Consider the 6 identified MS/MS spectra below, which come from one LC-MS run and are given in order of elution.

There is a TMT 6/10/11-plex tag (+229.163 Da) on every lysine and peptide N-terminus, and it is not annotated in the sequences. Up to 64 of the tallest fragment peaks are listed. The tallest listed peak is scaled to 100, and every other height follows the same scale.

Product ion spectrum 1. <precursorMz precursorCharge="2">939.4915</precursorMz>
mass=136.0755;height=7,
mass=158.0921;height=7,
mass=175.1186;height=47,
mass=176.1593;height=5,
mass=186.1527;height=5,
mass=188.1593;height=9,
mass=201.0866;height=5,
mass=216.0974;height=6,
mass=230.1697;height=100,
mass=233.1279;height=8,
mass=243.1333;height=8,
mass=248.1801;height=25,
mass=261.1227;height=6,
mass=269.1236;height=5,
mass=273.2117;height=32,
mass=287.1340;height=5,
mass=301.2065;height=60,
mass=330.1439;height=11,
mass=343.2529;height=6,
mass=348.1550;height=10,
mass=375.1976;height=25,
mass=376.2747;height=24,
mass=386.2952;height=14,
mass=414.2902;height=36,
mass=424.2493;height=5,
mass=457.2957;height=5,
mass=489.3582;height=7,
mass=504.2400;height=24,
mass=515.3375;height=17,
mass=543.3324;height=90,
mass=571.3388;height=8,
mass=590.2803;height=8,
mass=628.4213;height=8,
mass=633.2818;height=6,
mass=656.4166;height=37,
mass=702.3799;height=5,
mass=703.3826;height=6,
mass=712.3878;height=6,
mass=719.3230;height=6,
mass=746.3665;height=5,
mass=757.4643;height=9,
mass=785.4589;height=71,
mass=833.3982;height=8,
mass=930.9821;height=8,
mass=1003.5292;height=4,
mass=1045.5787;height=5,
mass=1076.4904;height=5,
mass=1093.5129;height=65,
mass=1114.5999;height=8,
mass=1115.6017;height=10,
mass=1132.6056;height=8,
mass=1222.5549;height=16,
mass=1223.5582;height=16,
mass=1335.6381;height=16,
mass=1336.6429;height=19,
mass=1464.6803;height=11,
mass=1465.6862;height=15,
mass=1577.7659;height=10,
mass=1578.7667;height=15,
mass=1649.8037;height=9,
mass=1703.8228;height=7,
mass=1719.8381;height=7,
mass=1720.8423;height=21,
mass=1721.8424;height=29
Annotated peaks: y1 = 175.1186; y3 = 375.1976; y4 = 504.2400; y5 = 633.2818; y6 = 746.3665; y7 = 833.3982; y9 = 1093.5129; y10 = 1222.5549; y11 = 1335.6381; y12 = 1464.6803; y13 = 1577.7659; b1 = 301.2065; b2 = 414.2902; b3 = 543.3324; b4 = 656.4166; b5 = 785.4589; b7 = 1045.5787; b8 = 1132.6056; y1-NH3 = 158.0921; y2-NH3 = 287.1340; y9-NH3 = 1076.4904; b8-H2O = 1114.5999; a1 = 273.2117; a2 = 386.2952; a3 = 515.3375; a4 = 628.4213; a5 = 757.4643; internal EA = 201.0866; internal PY-CO = 233.1279; internal LE = 243.1333; internal PY = 261.1227; internal PYS-H2O = 330.1439; internal PYS = 348.1550; internal PYSIE = 590.2803; internal PYSIEE = 719.3230; Imm-Y = 136.0755; tag ion = 230.1697; b8-H2O isotope = 1115.6017; y10 isotope = 1223.5582; y11 isotope = 1336.6429; y12 isotope = 1465.6862; y13 isotope = 1578.7667
Proposed peptide: ALEIEPYSIEEAER, 99%

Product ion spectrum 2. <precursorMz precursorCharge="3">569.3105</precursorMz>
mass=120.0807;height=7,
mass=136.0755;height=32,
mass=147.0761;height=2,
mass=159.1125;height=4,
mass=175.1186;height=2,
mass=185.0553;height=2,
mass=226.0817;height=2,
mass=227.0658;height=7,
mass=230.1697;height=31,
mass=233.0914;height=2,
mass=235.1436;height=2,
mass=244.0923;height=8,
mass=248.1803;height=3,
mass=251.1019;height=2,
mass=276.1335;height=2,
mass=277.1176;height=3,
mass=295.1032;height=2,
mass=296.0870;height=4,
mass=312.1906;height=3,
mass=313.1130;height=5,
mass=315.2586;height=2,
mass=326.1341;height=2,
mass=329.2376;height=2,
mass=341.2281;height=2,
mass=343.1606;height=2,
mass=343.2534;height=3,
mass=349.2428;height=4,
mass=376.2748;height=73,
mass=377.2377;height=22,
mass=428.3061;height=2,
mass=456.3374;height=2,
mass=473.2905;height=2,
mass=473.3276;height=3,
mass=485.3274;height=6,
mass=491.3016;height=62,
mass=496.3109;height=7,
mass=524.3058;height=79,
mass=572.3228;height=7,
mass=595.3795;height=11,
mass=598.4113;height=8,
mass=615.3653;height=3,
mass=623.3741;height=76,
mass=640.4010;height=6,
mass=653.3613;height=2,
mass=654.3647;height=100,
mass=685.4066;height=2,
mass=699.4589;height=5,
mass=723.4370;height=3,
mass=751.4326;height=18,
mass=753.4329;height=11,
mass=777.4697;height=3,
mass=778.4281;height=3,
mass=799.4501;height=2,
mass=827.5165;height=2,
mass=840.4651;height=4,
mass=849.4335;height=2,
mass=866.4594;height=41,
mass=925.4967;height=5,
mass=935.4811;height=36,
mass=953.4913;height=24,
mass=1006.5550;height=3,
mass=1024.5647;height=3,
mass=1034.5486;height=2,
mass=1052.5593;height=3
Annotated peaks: y1 = 376.2748; y2 = 491.3016; y3 = 654.3647; y4 = 753.4329; y5 = 840.4651; b1 = 377.2377; b2 = 524.3058; b3 = 623.3741; b4 = 751.4326; b5 = 866.4594; b6 = 953.4913; b7 = 1052.5593; y2-H2O = 473.2905; b5-NH3 = 849.4335; b6-H2O = 935.4811; b7-H2O = 1034.5486; a1 = 349.2428; a2 = 496.3109; a3 = 595.3795; a4 = 723.4370; a6 = 925.4967; a7 = 1024.5647; internal QD = 244.0923; internal VQD = 343.1606; Imm-F = 120.0807; Imm-Y = 136.0755; tag ion = 230.1697
Proposed peptide: FFVQDSVYDK, 99%

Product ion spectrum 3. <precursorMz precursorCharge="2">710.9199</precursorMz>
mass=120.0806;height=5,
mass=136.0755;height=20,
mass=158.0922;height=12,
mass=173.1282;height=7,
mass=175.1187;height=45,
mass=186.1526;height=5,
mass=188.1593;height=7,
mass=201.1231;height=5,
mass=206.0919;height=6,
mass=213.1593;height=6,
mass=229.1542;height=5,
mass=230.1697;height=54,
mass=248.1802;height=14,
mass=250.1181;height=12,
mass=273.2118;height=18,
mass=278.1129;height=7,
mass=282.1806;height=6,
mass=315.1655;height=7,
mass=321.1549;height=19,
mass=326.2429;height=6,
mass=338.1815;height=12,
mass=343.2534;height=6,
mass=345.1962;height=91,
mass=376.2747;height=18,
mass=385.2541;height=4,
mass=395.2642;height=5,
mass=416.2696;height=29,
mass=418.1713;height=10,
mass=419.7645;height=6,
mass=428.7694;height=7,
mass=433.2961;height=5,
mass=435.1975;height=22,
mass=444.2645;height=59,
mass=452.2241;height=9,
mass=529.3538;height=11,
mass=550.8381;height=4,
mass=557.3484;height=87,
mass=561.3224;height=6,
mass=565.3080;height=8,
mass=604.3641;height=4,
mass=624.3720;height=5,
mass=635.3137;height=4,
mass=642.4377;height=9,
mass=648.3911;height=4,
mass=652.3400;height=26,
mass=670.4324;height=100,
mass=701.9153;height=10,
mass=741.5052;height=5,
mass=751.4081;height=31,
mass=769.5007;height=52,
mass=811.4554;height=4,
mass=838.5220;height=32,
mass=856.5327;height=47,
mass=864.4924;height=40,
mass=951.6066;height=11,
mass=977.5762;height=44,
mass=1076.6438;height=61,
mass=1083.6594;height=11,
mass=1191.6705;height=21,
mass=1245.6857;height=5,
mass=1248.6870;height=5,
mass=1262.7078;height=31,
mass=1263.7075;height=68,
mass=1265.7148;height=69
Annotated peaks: y1 = 175.1187; y2 = 338.1815; y3 = 452.2241; y4 = 565.3080; y5 = 652.3400; y6 = 751.4081; y7 = 864.4924; y8 = 977.5762; y9 = 1076.6438; b1 = 345.1962; b2 = 444.2645; b3 = 557.3484; b4 = 670.4324; b5 = 769.5007; b6 = 856.5327; b8 = 1083.6594; y1-NH3 = 158.0922; y2-NH3 = 321.1549; y3-NH3 = 435.1975; y5-NH3 = 635.3137; b6-H2O = 838.5220; b7-H2O = 951.6066; a2 = 416.2696; a3 = 529.3538; a4 = 642.4377; a5 = 741.5052; parent-H2O++ = 701.9153; internal SI-CO = 173.1282; internal SI = 201.1231; internal VL = 213.1593; internal NY-CO = 250.1181; internal NY = 278.1129; internal SIN = 315.1655; internal VLL = 326.2429; Imm-Y = 136.0755; tag ion = 230.1697
Proposed peptide: DVLLVSINYR, 99%

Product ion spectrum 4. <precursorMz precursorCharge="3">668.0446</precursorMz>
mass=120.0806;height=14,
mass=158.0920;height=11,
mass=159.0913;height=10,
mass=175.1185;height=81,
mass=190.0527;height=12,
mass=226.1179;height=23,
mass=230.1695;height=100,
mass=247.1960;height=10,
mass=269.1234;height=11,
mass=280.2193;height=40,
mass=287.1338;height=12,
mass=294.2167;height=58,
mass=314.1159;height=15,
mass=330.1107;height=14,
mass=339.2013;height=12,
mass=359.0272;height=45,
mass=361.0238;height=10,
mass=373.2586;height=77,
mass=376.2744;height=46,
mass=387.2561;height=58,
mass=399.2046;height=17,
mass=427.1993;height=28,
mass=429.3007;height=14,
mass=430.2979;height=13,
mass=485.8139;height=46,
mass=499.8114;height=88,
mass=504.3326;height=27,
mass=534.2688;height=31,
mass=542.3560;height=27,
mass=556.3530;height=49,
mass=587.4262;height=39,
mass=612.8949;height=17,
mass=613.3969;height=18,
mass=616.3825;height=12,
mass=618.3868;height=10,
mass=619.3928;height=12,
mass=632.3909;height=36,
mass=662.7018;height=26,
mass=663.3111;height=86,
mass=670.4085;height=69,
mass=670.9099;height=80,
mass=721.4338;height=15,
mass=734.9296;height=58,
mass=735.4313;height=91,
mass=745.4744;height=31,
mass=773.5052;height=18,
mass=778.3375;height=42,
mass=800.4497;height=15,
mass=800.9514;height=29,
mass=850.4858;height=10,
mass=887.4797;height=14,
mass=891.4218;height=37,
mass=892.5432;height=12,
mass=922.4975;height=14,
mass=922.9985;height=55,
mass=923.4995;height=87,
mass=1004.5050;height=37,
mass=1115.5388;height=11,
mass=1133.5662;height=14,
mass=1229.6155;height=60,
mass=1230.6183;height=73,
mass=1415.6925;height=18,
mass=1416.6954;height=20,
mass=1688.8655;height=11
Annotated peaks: y1 = 175.1185; y4 = 534.2688; y5 = 663.3111; y6 = 778.3375; y7 = 891.4218; y8 = 1004.5050; y10 = 1229.6155; y11 = 1415.6925; b1 = 587.4262; b1++ = 294.2167; b2 = 773.5052; b2++ = 387.2561; b4++ = 499.8114; b5++ = 556.3530; b6++ = 612.8949; b7++ = 670.4085; b8++ = 734.9296; b9++ = 800.4497; y1-NH3 = 158.0920; y2-NH3 = 287.1338; y9-NH3 = 1115.5388; internal PQ = 226.1179; internal PQL = 339.2013; Imm-W = 159.0913; tag ion = 230.1695; b6++ isotope = 613.3969; b7++ isotope = 670.9099; b8++ isotope = 735.4313; b9++ isotope = 800.9514; y10 isotope = 1230.6183; y11 isotope = 1416.6954
Proposed peptide: KWPQLIDEMVER, 99%

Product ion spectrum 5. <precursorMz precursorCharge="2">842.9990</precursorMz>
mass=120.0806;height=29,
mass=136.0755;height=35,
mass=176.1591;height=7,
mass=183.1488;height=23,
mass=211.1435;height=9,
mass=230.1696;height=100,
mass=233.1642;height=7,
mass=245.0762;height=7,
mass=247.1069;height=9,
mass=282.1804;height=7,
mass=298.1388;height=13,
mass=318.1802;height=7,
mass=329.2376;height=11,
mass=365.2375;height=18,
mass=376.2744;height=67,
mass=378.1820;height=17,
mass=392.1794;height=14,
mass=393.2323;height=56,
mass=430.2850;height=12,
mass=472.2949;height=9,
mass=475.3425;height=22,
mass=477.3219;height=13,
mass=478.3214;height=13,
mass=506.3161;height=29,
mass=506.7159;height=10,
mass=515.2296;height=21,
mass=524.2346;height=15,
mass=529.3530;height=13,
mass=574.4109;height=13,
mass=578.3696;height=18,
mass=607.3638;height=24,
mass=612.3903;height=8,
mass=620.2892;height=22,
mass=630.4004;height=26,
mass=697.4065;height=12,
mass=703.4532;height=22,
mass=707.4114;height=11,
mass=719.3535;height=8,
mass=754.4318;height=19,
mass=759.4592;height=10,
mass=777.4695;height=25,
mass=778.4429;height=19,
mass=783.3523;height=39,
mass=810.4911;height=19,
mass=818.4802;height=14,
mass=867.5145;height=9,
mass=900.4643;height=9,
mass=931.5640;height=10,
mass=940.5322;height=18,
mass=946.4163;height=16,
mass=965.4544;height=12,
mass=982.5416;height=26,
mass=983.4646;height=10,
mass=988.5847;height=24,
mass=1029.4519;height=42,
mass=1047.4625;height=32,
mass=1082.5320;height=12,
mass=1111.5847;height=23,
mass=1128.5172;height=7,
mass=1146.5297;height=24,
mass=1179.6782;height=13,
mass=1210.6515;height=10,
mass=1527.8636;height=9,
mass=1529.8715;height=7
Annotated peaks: y1 = 376.2744; y2 = 475.3425; y3 = 574.4109; y4 = 703.4532; y5 = 818.4802; y6 = 931.5640; y8 = 1179.6782; b1 = 393.2323; b2 = 506.3161; b3 = 607.3638; b4 = 754.4318; b5 = 867.5145; b6 = 982.5416; b7 = 1111.5847; b8 = 1210.6515; a1 = 365.2375; a2 = 478.3214; Imm-F = 120.0806; Imm-Y = 136.0755; tag ion = 230.1696
Proposed peptide: YITFLDEVVK, 99%

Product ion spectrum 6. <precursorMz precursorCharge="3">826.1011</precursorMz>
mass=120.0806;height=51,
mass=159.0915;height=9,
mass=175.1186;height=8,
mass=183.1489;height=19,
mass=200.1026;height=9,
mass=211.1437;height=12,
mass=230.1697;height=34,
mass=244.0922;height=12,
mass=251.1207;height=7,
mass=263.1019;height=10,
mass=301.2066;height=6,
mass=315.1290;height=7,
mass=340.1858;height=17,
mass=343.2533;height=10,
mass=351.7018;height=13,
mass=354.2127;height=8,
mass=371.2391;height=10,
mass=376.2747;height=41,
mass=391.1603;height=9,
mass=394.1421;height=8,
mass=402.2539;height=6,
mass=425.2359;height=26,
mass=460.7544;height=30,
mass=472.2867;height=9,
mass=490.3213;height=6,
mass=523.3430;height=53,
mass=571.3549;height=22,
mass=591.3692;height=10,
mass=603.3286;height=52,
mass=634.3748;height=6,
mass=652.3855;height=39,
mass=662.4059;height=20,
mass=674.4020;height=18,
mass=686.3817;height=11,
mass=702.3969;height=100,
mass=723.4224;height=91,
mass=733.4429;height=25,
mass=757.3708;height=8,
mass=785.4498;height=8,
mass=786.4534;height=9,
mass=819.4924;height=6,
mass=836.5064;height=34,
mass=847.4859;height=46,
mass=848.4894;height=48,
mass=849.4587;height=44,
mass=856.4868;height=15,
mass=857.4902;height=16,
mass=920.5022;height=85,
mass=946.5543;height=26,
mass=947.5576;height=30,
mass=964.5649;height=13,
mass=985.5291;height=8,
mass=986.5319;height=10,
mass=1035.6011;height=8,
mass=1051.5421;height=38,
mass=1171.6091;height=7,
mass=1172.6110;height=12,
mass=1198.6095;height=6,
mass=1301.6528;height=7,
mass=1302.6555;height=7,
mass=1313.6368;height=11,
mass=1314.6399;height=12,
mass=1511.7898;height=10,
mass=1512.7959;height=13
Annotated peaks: y1 = 376.2747; y2 = 523.3430; y3 = 652.3855; y4 = 723.4224; y5 = 836.5064; y6 = 964.5649; y7 = 1035.6011; b1 = 301.2066; b2 = 402.2539; b4 = 603.3286; b5 = 702.3969; b6 = 849.4587; b7 = 920.5022; b8 = 1051.5421; b9 = 1198.6095; b10 = 1313.6368; y3-H2O = 634.3748; y6-H2O = 946.5543; a5 = 674.4020; internal QA = 200.1026; internal DQ = 244.0922; internal FD = 263.1019; internal DQA = 315.1290; internal FDQ = 391.1603; internal MFD = 394.1421; Imm-F = 120.0806; tag ion = 230.1697; y6-H2O isotope = 947.5576; b10 isotope = 1314.6399
Proposed peptide: ATSNVFAMFDQAQIAEFK, 99%

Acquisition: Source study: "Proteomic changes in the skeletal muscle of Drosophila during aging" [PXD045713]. This one is from Drosophila melanogaster. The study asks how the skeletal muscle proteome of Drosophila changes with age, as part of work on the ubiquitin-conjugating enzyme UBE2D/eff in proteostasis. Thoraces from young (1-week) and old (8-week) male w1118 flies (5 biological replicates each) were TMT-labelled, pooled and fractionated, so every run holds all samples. The sample: run type: fraction series; strain: w1118; material: thorax (skeletal muscle), male; mixed conditions: age 1 week and 8 weeks; fraction: 3. Digestion enzyme: trypsin. The fragmentation method was HCD, and the measurements were made on Orbitrap Fusion.